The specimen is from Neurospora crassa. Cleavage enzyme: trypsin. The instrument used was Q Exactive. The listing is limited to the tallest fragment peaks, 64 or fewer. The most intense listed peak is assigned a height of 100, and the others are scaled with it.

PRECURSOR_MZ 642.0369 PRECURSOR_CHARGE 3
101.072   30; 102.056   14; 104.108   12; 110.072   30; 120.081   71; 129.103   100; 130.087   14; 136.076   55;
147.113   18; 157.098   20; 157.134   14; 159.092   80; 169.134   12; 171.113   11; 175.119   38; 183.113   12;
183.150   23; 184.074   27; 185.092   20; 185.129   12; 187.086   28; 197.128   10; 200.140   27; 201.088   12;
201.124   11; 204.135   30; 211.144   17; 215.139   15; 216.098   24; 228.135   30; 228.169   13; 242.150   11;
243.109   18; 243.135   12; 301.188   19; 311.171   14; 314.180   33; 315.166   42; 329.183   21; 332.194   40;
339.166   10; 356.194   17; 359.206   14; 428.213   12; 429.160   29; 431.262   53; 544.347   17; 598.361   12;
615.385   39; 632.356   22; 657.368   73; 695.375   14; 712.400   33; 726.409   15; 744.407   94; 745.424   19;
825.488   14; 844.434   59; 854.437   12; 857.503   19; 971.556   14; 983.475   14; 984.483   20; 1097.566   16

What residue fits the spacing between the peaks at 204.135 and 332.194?
The observed gap, 128.059, agrees with the residue mass of glutamine (Q), 128.059.

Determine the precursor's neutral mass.
Subtract 1.00728 from the m/z and multiply the result by 3: 1923.089 Da.

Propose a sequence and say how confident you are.
VKELGANIQNLEAIVQGK
Probability correct: 99%

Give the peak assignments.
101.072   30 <imm. Q>; 102.056   14 <imm. E>; 104.108   12 <unassigned>; 110.072   30 <unassigned>; 120.081   71 <unassigned>; 129.103   100 <y1-18>; 130.087   14 <y1-17>; 136.076   55 <unassigned>;
147.113   18 <y1>; 157.098   20 <unassigned>; 157.134   14 <unassigned>; 159.092   80 <unassigned>; 169.134   12 <unassigned>; 171.113   11 <unassigned>; 175.119   38 <unassigned>; 183.113   12 <unassigned>;
183.150   23 <unassigned>; 184.074   27 <unassigned>; 185.092   20 <unassigned>; 185.129   12 <unassigned>; 187.086   28 <unassigned>; 197.128   10 <unassigned>; 200.140   27 <unassigned>; 201.088   12 <unassigned>;
201.124   11 <unassigned>; 204.135   30 <y2>; 211.144   17 <b2-17>; 215.139   15 <unassigned>; 216.098   24 <unassigned>; 228.135   30 <unassigned>; 228.169   13 <b2>; 242.150   11 <internal-LGA>;
243.109   18 <internal-GAN>; 243.135   12 <unassigned>; 301.188   19 <unassigned>; 311.171   14 <unassigned>; 314.180   33 <unassigned>; 315.166   42 <y3-17>; 329.183   21 <unassigned>; 332.194   40 <y3>;
339.166   10 <unassigned>; 356.194   17 <internal-NIQ>; 359.206   14 <unassigned>; 428.213   12 <internal-NLEA>; 429.160   29 <unassigned>; 431.262   53 <y4>; 544.347   17 <y5>; 598.361   12 <b6>;
615.385   39 <y6>; 632.356   22 <unassigned>; 657.368   73 <unassigned>; 695.375   14 <b7-17>; 712.400   33 <b7>; 726.409   15 <y7-18>; 744.407   94 <unassigned>; 745.424   19 <unassigned>;
825.488   14 <b8>; 844.434   59 <unassigned>; 854.437   12 <unassigned>; 857.503   19 <y8>; 971.556   14 <y9>; 983.475   14 <unassigned>; 984.483   20 <unassigned>; 1097.566   16 <unassigned>

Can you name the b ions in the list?
b2, b6, b7 and b8.

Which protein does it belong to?
C-myc binding protein (NCU02963, Q7SH06), residues 111 to 128.